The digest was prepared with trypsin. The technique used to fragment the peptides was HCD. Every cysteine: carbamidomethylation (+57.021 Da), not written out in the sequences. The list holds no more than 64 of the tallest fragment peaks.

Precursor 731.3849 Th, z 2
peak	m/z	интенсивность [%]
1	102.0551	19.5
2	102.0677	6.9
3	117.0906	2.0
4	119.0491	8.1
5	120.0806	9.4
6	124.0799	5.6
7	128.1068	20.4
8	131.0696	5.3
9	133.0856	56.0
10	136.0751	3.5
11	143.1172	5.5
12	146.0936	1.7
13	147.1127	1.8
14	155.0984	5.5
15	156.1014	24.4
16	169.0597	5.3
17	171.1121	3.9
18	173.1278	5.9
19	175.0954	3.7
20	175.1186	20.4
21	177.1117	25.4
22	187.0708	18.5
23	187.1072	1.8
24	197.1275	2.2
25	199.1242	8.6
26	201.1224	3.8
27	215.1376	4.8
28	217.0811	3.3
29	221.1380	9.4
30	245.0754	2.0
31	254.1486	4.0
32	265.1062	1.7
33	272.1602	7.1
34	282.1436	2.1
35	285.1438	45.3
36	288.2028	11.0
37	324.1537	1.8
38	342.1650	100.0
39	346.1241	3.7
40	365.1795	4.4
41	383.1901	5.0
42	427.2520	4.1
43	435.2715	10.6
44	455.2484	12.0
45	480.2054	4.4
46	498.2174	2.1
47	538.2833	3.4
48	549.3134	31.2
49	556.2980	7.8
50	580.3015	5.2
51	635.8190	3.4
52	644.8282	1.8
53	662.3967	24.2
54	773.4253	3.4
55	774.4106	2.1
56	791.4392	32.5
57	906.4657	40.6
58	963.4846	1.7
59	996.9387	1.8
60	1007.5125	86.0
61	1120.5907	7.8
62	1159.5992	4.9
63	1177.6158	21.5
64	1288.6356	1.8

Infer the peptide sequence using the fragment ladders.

The neutral mass is 1460.755 Da for the 2+ precursor at m/z 731.3849.

y ions, from the C-terminus, starting at water plus a proton (19.018):
y1 175.1186: +156.1008 = R
y2 288.2028: +113.0842 = L/I
y3 435.2715: +147.0687 = F
y4 549.3134: +114.0419 = N
y5 662.3967: +113.0833 = L/I
y6 791.4392: +129.0425 = E
y7 906.4657: +115.0265 = D
y8 1007.5125: +101.0468 = T
y9 1120.5907: +113.0782 = L/I
y10 1177.6158: +57.0251 = G
What remains between the final y ion and the whole peptide (MH+)? 284.15 = maybe F + H, or Q + R; order not shown

For the b series, read from the N-terminus and start from a proton (1.007):
b1 156.1014: +155.0941 = L/I with the terminal +42.01
b2 285.1438: +129.0424 = E
b3 342.1650: +57.0212 = G
b4 455.2484: +113.0834 = L/I
b5 556.2980: +101.0496 = T

Spectrum assigned to (ac)-LEGLTDEINFLR (calc. 1460.751 Da). The ladders do not distinguish L from I.

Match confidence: almost certain
Assigned peaks: 342.1650 (b3+) | 1007.5125 (y8+) | 285.1438 (b2+) | 906.4657 (y7+) | 791.4392 (y6+) | 549.3134 (y4+) | 156.1014 (b1+) | 662.3967 (y5+) | 1177.6158 (y10+) | 128.1068 (a1+) | 175.1186 (y1+) | 102.0551 (Imm-E) | 187.0708 (EG internal) | 455.2484 (b4+) | 288.2028 (y2+) | 435.2715 (y3+) | 120.0806 (Imm-F) | 556.2980 (b5+) | 1120.5907 (y9+) | 272.1602 (GLT internal) | 143.1172 (GL-CO internal) | 169.0597 (EG-H2O internal) | 580.3015 (y10-H2O++) | 1159.5992 (y10-H2O+) | 215.1376 (LT internal) | 427.2520 (a4+) | 254.1486 (GLT-H2O internal) | 171.1121 (GL internal) | 346.1241 (TDE internal) | 773.4253 (y6-H2O+) | 538.2833 (b5-H2O+) | 217.0811 (TD internal) | 197.1275 (LT-H2O internal) | 774.4106 (y6-NH3+) | 245.0754 (DE internal) | 324.1537 (b3-H2O+) | 644.8282 (y11-H2O++)